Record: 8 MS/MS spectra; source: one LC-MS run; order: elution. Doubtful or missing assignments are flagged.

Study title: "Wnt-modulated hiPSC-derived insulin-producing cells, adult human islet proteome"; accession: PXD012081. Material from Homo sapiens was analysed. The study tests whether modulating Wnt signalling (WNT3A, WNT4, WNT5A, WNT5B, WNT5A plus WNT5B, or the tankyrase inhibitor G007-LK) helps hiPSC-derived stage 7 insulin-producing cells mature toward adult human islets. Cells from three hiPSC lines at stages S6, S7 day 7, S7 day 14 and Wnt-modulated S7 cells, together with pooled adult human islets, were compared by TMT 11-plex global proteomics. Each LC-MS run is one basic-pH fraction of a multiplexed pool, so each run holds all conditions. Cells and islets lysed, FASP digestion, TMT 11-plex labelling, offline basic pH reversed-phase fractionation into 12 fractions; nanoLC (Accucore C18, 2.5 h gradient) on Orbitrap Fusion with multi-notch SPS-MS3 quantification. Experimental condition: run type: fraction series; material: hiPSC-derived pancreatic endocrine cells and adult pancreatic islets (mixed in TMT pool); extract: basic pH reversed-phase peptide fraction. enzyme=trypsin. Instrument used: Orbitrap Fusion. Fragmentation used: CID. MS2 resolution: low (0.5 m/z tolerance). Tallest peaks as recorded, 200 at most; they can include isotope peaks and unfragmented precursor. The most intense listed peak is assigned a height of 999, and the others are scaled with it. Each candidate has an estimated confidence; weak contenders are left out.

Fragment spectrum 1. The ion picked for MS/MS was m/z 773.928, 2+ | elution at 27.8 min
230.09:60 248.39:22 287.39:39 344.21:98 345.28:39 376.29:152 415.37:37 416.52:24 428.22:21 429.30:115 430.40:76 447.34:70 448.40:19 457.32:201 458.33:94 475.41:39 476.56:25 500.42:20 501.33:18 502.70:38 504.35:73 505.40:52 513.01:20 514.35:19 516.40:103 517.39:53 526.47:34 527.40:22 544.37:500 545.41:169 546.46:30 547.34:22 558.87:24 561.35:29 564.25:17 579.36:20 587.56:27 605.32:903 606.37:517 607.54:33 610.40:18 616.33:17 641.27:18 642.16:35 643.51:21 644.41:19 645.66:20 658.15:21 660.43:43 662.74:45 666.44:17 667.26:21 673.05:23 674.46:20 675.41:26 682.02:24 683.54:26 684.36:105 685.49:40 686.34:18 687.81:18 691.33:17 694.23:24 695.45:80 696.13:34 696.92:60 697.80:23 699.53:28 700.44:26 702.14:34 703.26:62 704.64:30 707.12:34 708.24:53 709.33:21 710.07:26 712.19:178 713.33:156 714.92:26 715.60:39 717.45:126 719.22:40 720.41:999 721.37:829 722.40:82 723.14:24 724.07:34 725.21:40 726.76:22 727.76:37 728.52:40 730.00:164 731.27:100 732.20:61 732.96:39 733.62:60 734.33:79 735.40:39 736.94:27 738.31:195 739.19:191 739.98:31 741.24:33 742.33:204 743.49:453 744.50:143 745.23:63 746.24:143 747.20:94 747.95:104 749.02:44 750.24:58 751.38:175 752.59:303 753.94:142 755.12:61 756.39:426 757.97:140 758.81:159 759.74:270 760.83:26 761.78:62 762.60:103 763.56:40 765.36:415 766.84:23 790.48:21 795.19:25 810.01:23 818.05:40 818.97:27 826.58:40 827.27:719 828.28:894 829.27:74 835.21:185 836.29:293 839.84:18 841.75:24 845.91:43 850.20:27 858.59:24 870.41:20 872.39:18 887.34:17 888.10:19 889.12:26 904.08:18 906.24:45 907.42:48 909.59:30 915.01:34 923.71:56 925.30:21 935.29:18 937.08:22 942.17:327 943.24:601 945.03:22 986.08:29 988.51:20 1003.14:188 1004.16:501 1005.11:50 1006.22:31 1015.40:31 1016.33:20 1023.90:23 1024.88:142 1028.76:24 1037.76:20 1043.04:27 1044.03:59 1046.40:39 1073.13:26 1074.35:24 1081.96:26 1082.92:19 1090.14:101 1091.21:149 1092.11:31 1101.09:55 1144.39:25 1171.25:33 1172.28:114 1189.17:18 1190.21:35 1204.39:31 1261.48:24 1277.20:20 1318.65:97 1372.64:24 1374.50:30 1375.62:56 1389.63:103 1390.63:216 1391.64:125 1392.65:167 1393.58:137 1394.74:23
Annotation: 376.29 is y1, 605.32 is y4, 720.41 is y5, 835.21 is y6, 906.24 is y7, 1003.14 is y8, 344.21 is b2, 457.32 is b3, 544.37 is b4, 712.19 is b6, 827.27 is b7, 942.17 is b8, 694.23 is b6-H2O, 925.30 is b8-NH3, 429.30 is a3 or y2-H2O, 545.41 is b4+i
Match: [TMT6plex]-GGLSPAN[Deamidated]DTGAK[TMT6plex]
Probability correct: 95%

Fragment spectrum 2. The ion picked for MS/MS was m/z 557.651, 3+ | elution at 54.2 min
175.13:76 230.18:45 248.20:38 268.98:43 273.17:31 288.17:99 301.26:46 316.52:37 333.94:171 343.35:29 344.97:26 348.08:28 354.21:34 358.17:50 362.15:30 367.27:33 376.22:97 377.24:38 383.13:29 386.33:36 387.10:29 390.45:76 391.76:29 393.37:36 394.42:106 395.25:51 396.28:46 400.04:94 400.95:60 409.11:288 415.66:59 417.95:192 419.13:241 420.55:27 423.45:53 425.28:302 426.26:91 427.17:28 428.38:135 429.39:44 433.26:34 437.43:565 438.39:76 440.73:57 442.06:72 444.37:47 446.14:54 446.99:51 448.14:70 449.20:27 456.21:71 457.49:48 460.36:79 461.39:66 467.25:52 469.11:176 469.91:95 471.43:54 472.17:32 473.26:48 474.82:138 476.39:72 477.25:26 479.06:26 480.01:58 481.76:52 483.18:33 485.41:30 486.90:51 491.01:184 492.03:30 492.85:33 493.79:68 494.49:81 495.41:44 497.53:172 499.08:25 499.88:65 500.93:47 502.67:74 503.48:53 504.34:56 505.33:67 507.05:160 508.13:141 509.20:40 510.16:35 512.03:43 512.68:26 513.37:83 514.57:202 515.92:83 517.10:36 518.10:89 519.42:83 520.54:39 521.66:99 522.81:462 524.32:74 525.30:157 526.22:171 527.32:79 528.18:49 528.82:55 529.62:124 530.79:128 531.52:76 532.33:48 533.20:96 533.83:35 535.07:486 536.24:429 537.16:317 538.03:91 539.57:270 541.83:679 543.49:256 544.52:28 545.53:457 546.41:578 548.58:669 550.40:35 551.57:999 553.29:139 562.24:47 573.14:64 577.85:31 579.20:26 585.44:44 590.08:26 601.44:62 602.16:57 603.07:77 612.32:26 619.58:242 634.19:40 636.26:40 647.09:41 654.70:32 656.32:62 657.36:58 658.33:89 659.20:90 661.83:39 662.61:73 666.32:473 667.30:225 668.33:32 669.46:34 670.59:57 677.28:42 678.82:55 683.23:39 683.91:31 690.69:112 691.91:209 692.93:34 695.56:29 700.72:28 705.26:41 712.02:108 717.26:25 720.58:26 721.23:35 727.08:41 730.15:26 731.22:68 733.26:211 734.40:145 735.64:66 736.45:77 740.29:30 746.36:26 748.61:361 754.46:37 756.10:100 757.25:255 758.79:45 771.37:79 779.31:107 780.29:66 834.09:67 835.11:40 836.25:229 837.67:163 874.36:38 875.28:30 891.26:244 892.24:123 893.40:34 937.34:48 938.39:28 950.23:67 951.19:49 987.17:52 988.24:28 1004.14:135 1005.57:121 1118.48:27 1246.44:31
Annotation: 175.13 is y1, 288.17 is y2, 425.28 is y3, 553.29 is y4, 666.32 is y5, 779.31 is y6, 836.25 is y7, 419.13 is y7²⁺, 469.11 is y8²⁺, 526.22 is y9²⁺, 448.14 is b2, 562.24 is b3, 733.26 is b5, 417.95 is b6²⁺, 891.26 is b7, 691.91 is b11²⁺, 748.61 is b12²⁺, 535.07 is y4-H2O, 437.43 is b7-H2O²⁺, 551.57 is parent-H2O³⁺, 426.26 is y3+i, 449.20 is b2+i, 667.30 is y5+i, 780.29 is y6+i, 892.24 is b7+i
Match: [TMT6plex]-AFNGNTGLIQHLR picked at isotope +1
Probability correct: 99%

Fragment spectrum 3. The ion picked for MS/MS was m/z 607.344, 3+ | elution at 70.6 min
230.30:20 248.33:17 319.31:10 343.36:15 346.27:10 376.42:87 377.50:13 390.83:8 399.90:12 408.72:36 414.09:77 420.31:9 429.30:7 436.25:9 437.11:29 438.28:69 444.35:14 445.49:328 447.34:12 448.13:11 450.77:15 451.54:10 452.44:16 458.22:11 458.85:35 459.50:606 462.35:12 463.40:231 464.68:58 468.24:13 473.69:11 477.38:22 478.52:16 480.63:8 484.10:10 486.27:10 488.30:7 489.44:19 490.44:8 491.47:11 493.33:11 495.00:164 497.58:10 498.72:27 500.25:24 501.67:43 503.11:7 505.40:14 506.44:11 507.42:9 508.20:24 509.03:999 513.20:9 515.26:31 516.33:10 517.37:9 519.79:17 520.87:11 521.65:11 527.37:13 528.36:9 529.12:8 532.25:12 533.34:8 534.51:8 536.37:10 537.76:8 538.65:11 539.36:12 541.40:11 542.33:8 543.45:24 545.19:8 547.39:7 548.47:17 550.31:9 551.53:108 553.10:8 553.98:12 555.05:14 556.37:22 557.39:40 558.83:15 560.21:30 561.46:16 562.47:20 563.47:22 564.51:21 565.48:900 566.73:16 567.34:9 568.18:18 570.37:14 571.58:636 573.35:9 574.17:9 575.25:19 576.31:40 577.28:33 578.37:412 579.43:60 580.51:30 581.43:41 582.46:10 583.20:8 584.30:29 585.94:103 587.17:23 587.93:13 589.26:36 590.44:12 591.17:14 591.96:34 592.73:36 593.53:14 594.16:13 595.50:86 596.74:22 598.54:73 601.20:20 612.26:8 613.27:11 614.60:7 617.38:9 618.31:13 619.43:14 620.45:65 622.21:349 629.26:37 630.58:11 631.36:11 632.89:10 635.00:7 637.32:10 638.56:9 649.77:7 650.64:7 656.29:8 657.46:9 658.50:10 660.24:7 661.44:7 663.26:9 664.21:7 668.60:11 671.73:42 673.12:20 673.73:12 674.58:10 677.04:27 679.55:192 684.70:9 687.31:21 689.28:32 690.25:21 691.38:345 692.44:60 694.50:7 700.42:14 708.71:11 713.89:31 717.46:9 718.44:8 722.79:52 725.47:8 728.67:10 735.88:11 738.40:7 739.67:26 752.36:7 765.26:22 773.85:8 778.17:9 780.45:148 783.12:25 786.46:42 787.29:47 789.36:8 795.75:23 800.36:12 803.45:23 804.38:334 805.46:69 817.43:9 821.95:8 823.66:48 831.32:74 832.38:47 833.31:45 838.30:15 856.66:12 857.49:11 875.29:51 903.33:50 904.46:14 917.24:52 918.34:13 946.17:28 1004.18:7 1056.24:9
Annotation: 376.42 is y1, 463.40 is y2, 578.37 is y3, 691.38 is y4, 804.38 is y5, 620.45 is b3, 780.45 is b4, 459.50 is b5²⁺, 509.03 is b6²⁺, 565.48 is b7²⁺, 622.21 is b8²⁺, 679.55 is b9²⁺, 377.50 is y1+i, 579.43 is y3+i, 692.44 is y4+i, 805.46 is y5+i
Match: [TMT6plex]-IYNC[Carbamidomethyl]HVLLN[Deamidated]SK[TMT6plex]
Probability correct: 99%

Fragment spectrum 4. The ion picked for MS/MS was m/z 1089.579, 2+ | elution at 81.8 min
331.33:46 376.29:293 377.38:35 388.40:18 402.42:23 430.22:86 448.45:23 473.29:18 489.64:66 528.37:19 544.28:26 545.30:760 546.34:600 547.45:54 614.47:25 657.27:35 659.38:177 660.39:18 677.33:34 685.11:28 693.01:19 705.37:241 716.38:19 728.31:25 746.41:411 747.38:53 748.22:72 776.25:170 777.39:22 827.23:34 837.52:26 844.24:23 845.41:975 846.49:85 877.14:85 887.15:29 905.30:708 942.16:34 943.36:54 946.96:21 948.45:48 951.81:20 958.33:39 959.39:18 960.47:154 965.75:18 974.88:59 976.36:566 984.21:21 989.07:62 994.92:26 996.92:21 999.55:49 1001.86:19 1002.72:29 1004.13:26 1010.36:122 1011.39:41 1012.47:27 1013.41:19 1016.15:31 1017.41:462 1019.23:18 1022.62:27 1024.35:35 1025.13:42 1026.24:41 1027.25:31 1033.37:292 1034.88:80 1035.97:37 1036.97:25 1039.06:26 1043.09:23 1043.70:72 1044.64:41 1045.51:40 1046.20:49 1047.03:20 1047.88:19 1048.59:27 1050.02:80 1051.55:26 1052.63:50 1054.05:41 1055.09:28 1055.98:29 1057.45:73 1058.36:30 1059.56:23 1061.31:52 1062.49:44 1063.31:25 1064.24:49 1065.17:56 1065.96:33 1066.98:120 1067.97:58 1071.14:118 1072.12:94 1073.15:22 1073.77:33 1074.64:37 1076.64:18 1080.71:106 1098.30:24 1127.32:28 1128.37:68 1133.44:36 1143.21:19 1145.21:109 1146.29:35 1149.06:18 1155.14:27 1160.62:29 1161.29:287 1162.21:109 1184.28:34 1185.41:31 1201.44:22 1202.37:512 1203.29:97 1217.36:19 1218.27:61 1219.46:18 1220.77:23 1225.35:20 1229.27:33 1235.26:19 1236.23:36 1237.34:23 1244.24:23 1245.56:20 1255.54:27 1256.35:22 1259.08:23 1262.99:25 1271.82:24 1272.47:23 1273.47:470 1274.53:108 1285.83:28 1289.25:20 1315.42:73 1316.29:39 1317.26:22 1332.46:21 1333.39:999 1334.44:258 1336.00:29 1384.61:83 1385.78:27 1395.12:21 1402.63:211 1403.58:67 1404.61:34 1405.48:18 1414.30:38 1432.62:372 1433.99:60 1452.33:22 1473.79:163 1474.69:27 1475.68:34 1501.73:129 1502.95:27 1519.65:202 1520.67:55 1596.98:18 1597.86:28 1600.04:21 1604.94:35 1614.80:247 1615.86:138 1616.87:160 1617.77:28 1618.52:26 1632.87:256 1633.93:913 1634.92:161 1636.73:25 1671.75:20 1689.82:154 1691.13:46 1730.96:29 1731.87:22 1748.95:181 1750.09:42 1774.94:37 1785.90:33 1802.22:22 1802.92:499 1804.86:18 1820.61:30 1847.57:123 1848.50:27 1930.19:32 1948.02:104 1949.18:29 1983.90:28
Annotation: 376.29 is y1, 659.38 is y4, 746.41 is y5, 845.41 is y6, 960.47 is y7, 1017.41 is y8, 1202.37 is y10, 1273.47 is y11, 1402.63 is y12, 1473.79 is y13, 1633.93 is y14, 1748.95 is y15, 1847.57 is y16, 430.22 is b2, 545.30 is b3, 705.37 is b4, 776.25 is b5, 905.30 is b6, 976.36 is b7, 1033.37 is b8, 1161.29 is b9, 1333.39 is b11, 1432.62 is b12, 1519.65 is b13, 1632.87 is b14, 1689.82 is b15, 1802.92 is b16, 999.55 is y8-H2O, 1255.54 is y11-H2O, 1384.61 is y12-H2O, 1616.87 is y14-NH3, 958.33 is b7-H2O, 1201.44 is b10-NH3, 1315.42 is b11-H2O, 1501.73 is b13-H2O, 1614.80 is b14-H2O, 1671.75 is b15-H2O, 677.33 is a4, 748.22 is a5, 948.45 is a7, 1080.71 is parent-H2O²⁺, 377.38 is y1+i, 660.39 is y4+i, 747.38 is y5+i, 777.39 is b5+i, 846.49 is y6+i, 959.39 is b7-H2O+i, 1162.21 is b9+i, 1203.29 is y10+i, 1256.35 is y11-H2O+i, 1274.53 is y11+i, 1316.29 is b11-H2O+i, 1334.44 is b11+i, 1403.58 is y12+i, 1474.69 is y13+i, 1520.67 is b13+i, 1615.86 is b14-H2O+i, 1617.77 is y14-NH3+i, 1634.92 is y14+i, 1750.09 is y15+i, 1848.50 is y16+i
Match: [TMT6plex]-TVDC[Carbamidomethyl]AEAGQGDVSIGIK[TMT6plex]
Probability correct: 99%

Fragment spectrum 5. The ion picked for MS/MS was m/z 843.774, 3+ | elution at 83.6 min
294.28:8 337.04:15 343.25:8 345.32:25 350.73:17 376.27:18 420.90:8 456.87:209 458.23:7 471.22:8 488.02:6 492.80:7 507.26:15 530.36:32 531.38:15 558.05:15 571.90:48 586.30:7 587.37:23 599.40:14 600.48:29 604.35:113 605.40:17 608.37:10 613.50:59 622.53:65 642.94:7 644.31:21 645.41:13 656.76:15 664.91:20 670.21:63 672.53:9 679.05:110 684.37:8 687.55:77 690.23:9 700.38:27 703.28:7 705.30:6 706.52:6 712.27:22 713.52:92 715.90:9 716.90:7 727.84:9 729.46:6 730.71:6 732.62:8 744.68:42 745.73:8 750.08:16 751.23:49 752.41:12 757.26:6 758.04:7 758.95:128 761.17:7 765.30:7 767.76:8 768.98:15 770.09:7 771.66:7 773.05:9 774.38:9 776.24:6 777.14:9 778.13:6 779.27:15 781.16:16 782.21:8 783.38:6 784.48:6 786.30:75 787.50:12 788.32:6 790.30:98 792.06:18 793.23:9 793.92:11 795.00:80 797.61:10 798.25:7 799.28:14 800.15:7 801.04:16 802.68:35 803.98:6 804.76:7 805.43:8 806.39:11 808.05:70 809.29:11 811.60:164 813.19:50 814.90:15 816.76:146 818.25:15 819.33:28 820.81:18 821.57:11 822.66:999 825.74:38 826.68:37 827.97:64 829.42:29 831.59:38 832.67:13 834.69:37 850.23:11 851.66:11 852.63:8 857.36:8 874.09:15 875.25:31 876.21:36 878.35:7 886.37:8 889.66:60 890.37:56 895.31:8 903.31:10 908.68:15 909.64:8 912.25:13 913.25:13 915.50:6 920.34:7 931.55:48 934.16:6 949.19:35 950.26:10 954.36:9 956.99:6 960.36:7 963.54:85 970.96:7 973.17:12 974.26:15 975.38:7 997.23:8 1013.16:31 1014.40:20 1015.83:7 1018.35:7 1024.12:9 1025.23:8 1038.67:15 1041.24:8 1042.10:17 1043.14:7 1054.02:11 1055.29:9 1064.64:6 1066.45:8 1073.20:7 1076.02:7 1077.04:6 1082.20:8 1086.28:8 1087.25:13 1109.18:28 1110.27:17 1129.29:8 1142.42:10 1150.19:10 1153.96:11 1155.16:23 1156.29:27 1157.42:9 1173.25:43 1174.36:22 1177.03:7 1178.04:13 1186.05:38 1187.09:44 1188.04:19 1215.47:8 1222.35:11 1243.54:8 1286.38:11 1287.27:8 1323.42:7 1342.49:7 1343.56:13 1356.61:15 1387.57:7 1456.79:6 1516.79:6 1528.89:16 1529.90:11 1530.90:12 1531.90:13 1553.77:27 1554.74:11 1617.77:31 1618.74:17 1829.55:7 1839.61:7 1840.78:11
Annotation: 604.35 is y6, 751.23 is y7, 1617.77 is y14, 700.38 is b2, 456.87 is b4²⁺, 571.90 is b6²⁺, 622.53 is b7²⁺, 679.05 is b8²⁺, 963.54 is b12²⁺, 831.59 is b10-H2O²⁺, 758.95 is y13²⁺ or b9²⁺, 605.40 is y6+i, 752.41 is y7+i, 1618.74 is y14+i
Match: [TMT6plex]-K[TMT6plex]IPDTETLC[Carbamidomethyl]YVM[Oxidation]PSSSAR
Probability correct: 98%

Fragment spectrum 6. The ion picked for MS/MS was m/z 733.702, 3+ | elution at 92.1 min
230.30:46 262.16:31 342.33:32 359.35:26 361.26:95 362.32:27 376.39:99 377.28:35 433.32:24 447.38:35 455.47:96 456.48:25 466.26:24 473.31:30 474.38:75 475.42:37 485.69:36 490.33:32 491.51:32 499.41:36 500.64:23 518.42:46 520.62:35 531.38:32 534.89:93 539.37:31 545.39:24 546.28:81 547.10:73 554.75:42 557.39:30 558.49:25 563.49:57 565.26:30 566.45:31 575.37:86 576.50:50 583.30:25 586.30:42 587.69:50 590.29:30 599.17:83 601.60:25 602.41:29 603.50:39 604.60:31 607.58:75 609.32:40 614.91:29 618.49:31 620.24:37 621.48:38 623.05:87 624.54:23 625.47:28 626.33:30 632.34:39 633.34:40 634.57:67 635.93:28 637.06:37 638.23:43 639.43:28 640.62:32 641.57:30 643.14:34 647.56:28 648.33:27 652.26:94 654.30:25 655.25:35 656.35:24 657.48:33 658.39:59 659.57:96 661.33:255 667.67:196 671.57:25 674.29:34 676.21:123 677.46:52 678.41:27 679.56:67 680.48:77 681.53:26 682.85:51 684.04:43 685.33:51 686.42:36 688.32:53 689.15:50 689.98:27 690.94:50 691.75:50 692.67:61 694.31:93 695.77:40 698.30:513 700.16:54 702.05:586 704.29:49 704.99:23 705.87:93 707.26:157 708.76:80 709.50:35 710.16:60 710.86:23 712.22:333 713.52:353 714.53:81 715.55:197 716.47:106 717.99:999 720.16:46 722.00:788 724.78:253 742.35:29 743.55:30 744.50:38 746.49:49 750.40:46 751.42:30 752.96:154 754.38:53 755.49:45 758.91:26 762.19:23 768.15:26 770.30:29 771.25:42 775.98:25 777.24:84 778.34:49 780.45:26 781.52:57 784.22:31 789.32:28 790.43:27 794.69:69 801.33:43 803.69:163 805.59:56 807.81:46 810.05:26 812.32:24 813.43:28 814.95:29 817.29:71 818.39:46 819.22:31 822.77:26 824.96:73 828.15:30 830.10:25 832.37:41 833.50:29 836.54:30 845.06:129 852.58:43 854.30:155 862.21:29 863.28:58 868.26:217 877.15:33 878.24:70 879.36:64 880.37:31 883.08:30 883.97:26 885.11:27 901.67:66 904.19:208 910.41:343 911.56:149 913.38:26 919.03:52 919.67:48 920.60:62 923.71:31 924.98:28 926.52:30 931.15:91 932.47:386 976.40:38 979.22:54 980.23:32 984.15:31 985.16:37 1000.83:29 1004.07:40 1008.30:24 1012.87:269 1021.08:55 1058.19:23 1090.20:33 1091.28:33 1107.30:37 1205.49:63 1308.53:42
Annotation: 361.26 is y2, 575.37 is y4, 676.21 is y5, 777.24 is y6, 499.41 is b3, 746.49 is b5, 932.47 is b7, 661.33 is b10²⁺, 712.22 is b11²⁺, 1012.87 is b16²⁺, 652.26 is b10-H2O²⁺, 854.30 is b14-H2O²⁺, 362.32 is y2+i, 778.34 is y6+i
Match: [TMT6plex]-VGLSC[Carbamidomethyl]AN[Deamidated]C[Carbamidomethyl]QTTTTTLWR
Probability correct: 60%
Also possible: [TMT6plex]-VGLSC[Carbamidomethyl]ANC[Carbamidomethyl]QTTTTTLWR picked at isotope +1 [25%]; [TMT6plex]-VGLSC[Carbamidomethyl]ANC[Carbamidomethyl]Q[Deamidated]TTTTTLWR [5%]
Either deamidation, or the instrument picked a heavier isotope.

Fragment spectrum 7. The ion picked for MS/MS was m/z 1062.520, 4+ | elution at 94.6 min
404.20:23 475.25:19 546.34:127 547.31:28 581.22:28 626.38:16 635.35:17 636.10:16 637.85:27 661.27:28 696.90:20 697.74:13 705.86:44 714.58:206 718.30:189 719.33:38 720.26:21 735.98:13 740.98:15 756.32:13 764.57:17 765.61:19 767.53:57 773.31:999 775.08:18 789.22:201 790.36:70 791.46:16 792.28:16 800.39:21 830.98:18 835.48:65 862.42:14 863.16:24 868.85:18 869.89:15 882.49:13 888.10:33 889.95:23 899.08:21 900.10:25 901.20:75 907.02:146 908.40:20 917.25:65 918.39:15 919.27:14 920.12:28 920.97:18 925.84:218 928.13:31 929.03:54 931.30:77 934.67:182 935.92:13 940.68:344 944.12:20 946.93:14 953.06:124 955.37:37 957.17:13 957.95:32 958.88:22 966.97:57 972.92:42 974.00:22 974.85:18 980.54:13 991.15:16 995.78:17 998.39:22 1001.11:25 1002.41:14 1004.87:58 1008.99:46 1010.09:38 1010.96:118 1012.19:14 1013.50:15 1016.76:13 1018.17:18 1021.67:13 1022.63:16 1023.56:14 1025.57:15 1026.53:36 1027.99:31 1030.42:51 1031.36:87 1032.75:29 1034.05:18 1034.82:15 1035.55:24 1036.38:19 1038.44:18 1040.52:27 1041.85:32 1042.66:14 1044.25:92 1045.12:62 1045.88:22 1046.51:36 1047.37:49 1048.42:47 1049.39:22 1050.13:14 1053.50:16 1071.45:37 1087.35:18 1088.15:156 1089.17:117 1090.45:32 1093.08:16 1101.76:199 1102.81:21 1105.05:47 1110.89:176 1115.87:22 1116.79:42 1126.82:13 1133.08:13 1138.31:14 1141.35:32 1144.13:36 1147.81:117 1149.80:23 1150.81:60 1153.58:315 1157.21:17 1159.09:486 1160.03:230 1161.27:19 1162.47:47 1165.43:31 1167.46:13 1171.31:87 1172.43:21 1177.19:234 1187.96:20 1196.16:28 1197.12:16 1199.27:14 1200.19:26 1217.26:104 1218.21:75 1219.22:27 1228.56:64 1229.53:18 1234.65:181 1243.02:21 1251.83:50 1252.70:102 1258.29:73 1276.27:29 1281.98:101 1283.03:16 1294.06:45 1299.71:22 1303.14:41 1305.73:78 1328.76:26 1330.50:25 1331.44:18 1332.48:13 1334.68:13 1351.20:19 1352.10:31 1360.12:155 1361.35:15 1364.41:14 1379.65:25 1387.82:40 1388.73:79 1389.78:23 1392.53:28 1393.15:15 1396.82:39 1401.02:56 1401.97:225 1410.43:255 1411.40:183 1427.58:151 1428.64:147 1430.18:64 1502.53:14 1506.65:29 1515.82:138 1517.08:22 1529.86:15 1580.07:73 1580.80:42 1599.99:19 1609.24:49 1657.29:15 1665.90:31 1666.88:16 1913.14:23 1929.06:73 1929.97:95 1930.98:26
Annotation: 404.20 is y4, 546.34 is y6, 661.27 is y7, 718.30 is y8, 789.22 is y9, 917.25 is y10, 1031.36 is y11, 1088.15 is y12, 1217.26 is y13, 1330.50 is y14, 1427.58 is y15, 714.58 is y15²⁺, 1929.97 is y20, 1101.76 is b17²⁺, 1159.09 is b18²⁺, 773.31 is b18³⁺, 1360.12 is b22²⁺, 907.02 is b22³⁺, 940.68 is b23³⁺, 1110.89 is b28³⁺, 1153.58 is b29³⁺, 1177.19 is b30³⁺, 1410.43 is b23²⁺ or y15-NH3, 547.31 is y6+i, 719.33 is y8+i, 790.36 is y9+i, 918.39 is y10+i, 1089.17 is y12+i, 1218.21 is y13+i, 1331.44 is y14+i, 1428.64 is y15+i, 1930.98 is y20+i
Match: [TMT6plex]-FREIQQELSSGRNEGQLN[Deamidated]GETNTPIEGNQAGDAAASAR picked at isotope +1
Probability correct: 55%
Also possible: [TMT6plex]-FREIQ[Deamidated]QELSSGRNEGQLNGETNTPIEGNQAGDAAASAR picked at isotope +1 [15%]; [TMT6plex]-FREIQQ[Deamidated]ELSSGRNEGQLNGETNTPIEGNQAGDAAASAR picked at isotope +1 [15%]; something else [15%]

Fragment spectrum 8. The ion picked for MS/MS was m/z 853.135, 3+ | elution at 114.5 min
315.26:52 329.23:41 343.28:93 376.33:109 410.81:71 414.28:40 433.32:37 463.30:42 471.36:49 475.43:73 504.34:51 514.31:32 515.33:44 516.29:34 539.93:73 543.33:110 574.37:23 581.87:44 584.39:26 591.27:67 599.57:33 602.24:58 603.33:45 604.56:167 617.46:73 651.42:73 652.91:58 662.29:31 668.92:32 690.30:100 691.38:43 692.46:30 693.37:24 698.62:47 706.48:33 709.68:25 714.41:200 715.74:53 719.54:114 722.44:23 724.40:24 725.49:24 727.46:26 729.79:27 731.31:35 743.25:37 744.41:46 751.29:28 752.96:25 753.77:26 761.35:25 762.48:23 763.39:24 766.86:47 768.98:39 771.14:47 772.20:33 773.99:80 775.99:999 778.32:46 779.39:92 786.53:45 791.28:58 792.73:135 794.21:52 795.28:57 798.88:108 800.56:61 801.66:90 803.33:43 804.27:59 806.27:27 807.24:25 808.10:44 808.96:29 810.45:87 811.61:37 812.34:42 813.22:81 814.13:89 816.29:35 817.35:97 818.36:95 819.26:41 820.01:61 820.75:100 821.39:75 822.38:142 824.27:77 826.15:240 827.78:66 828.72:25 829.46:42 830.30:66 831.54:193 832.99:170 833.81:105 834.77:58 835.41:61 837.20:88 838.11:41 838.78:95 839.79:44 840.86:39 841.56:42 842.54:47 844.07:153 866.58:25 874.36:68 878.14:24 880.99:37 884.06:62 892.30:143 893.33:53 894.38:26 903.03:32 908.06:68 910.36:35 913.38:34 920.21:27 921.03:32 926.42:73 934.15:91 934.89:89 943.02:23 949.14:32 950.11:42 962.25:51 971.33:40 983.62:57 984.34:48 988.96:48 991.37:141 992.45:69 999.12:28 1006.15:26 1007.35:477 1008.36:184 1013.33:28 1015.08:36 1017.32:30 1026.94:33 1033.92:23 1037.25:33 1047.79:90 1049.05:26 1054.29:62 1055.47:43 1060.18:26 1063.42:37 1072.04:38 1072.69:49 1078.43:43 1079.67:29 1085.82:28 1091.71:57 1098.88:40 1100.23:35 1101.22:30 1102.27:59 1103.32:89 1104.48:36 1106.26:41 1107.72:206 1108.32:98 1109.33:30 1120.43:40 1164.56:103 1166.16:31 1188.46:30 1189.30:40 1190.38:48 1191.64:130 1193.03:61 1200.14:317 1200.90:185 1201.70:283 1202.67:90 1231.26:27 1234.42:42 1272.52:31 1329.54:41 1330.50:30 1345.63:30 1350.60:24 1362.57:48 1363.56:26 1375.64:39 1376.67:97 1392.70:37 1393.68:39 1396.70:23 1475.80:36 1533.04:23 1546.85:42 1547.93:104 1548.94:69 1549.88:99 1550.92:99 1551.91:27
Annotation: 376.33 is y1, 463.30 is y2, 604.56 is y6²⁺, 719.54 is y8²⁺, 775.99 is y9²⁺, 934.89 is y12²⁺, 1108.32 is y15²⁺, 343.28 is b1, 414.28 is b2, 543.33 is b3, 690.30 is b4, 791.28 is b5, 892.30 is b6, 1007.35 is b7, 1350.60 is b10, 1047.79 is b14²⁺, 691.38 is b4+i, 893.33 is b6+i, 1008.36 is b7+i
Match: [TMT6plex]-IAEFTTN[Deamidated]LTEEEEK[TMT6plex]SK[TMT6plex]
Probability correct: 98%